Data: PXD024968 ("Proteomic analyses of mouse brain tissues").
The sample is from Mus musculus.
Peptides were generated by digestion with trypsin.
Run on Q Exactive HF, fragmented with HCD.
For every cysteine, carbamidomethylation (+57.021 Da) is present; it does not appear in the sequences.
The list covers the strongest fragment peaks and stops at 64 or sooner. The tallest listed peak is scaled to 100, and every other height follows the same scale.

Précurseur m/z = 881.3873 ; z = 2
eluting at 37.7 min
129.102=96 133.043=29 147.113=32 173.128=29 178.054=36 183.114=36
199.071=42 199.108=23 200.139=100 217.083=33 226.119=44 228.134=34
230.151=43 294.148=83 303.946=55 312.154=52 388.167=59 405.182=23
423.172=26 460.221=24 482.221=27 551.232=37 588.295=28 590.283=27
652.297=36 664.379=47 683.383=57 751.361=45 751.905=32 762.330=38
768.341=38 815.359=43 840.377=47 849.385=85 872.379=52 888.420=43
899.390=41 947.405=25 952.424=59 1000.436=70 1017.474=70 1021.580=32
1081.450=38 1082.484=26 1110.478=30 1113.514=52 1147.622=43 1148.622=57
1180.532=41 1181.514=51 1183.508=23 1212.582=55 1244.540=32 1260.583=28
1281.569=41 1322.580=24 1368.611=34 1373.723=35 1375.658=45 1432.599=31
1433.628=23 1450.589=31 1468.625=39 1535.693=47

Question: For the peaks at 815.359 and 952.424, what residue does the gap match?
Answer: Between the peaks lies a gap of 137.065, matching histidine (H), for which the residue mass is 137.059.

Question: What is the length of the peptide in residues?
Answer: 15 amino acid residues.

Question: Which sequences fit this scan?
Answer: {"ESLSTYEHYASAEM(+15.99)K": 0.99}

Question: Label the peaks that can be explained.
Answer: y1-H2O at 129.102, precursor-CH4SO(2+) at 849.385, y2 at 294.148, y8 at 952.424, precursor-H2O(2+) at 872.379, b3-H2O at 312.154, b10 at 1181.514, y7-CH4SO at 751.361, y8-CH4SO at 888.420, y2-CH4SO at 230.151, y7 at 815.359, b2-H2O at 199.071, y10-CH4SO at 1180.532, y11-CH4SO at 1281.569, b13 at 1468.625, y9 at 1081.450, y6 at 652.297, y12-CH4SO at 1368.611, b2 at 217.083, y1 at 147.113, y10 at 1244.540, y12 at 1432.599, b13-H2O at 1450.589, b9 at 1110.478, a9 at 1082.484, b8 at 947.405, y3-H2O at 405.182
Probably mixed in: NICYVITHGDAKDQE/2 at m/z 881.91, with b2 at 228.134, b3 at 388.167, b4 at 551.232, y5 at 590.283, y7 at 762.330, y8 at 899.390, y9 at 1000.436, y10 at 1113.514, y11 at 1212.582, y12 at 1375.658